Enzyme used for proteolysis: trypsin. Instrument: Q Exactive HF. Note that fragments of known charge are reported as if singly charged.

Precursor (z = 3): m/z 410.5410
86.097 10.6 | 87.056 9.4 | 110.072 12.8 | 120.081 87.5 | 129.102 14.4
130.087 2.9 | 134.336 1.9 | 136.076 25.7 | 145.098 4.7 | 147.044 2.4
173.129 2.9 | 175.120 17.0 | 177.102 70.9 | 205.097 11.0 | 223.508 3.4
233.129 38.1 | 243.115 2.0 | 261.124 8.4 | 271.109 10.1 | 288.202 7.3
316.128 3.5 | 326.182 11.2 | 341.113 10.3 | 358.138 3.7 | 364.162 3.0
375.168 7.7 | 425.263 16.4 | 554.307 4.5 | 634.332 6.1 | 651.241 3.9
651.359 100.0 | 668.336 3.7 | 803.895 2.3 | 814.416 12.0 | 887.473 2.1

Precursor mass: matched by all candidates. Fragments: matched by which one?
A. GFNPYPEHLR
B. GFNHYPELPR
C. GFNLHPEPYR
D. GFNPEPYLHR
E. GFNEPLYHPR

It is A, GFNPYPEHLR.

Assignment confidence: secure
What each peak is:
y5 651.359
imm F 120.081
a2 177.102
int. PY-CO 233.129
imm Y 136.076
y1 175.120
y3 425.263
imm H 110.072
y6 814.416
y5++ 326.182
b2 205.097
imm L/I 86.097
imm N 87.056
int. PY 261.124
int. NPY 375.168
y2 288.202
y5-NH3 634.332
y4 554.307
int. PEH 364.162